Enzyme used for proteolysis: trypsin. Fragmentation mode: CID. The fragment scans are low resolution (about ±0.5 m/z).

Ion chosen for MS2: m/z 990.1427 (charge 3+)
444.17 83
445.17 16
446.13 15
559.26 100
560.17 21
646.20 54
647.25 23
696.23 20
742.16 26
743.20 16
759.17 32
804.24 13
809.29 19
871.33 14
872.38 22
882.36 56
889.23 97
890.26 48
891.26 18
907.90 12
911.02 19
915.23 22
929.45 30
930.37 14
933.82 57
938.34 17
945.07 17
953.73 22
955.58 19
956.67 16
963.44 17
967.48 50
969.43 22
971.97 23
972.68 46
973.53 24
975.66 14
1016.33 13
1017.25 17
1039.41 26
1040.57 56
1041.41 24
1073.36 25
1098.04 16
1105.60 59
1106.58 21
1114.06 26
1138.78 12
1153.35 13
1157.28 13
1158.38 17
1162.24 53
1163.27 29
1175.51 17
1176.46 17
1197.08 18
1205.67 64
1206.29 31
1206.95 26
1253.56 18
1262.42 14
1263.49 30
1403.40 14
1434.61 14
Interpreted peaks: 444.17 is y4, 445.17 is y4 isotope, 559.26 is y5, 560.17 is y5 isotope, 646.20 is y6, 647.25 is y6 isotope, 742.16 is b9, 743.20 is b9 isotope, 759.17 is y7 or b16(2+), 871.33 is b10-H2O, 872.38 is y8, 889.23 is b10, 890.26 is b10 isotope, 929.45 is y9, 930.37 is y9 isotope, 963.44 is y18(2+), 1016.33 is y10, 1040.57 is y20(2+), 1105.60 is b23(2+), 1114.06 is y21(2+), 1157.28 is b13, 1162.24 is b24(2+), 1205.67 is b25(2+), 1263.49 is b26(2+), 1434.61 is y14-H2O or y29(2+)
Peptide candidates:
  TASGEPGAAFPGNPFDFSAMSGLLSDPSIK [90%]
PTMs: none
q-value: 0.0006